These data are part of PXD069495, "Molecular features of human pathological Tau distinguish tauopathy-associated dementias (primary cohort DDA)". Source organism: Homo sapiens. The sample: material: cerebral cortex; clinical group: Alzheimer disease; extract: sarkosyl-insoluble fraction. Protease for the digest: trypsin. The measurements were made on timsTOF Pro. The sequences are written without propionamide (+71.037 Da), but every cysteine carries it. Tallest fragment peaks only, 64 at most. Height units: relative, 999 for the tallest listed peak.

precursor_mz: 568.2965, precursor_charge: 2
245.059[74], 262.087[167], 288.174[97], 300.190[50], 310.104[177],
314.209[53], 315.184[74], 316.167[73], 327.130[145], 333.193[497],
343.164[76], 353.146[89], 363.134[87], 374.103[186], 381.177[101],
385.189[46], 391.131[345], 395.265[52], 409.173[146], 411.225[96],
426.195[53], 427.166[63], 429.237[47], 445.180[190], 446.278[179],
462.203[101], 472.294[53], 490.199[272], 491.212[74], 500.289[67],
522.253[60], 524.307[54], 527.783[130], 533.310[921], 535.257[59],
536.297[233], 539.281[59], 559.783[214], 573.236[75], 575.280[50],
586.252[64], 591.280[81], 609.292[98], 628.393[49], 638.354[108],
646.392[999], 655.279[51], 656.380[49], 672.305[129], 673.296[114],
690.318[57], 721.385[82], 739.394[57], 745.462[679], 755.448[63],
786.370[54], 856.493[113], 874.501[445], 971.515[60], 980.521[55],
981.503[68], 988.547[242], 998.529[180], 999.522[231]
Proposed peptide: M[+15.9949]NEVISLWK, 99%
Elemental formula: C51H82N12O15S
Calculated mass: 1134.5743 Da
Error: +3.6 ppm
Share of listed intensity explained: 71%
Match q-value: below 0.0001
Protein: Spectrin alpha chain, non-erythrocytic 1 (SPTAN1, Q13813)
Protein's organism: Homo sapiens
Order taken from the database: W8-K9
Fragment annotation:
m/z 245.059: b(2)-NH3+
m/z 262.087: b(2)+
m/z 314.209: internal-ISL
m/z 315.184: y(5)-NH3++
m/z 316.167: y(2)-NH3+
m/z 327.130: b(3)-CH4SO+
m/z 333.193: y(2)+
m/z 343.164: internal-NEV
m/z 363.134: a(3)+
m/z 374.103: b(3)-NH3+
m/z 391.131: b(3)+
m/z 429.237: y(7)-NH3++
m/z 446.278: y(3)+
m/z 462.203: a(4)+
m/z 490.199: b(4)+
m/z 500.289: internal-ISLW
m/z 533.310: y(4)+
m/z 536.297: precursor-CH4SO++
m/z 539.281: b(5)-CH4SO+
m/z 559.783: precursor-NH3++
m/z 586.252: b(5)-NH3+
m/z 628.393: y(5)-H2O+
m/z 646.392: y(5)+
m/z 672.305: b(6)-H2O+
m/z 673.296: b(6)-NH3+
m/z 690.318: b(6)+
m/z 745.462: y(6)+
m/z 786.370: b(7)-NH3+
m/z 856.493: y(7)-H2O+
m/z 874.501: y(7)+
m/z 971.515: y(8)-NH3+
m/z 988.547: y(8)+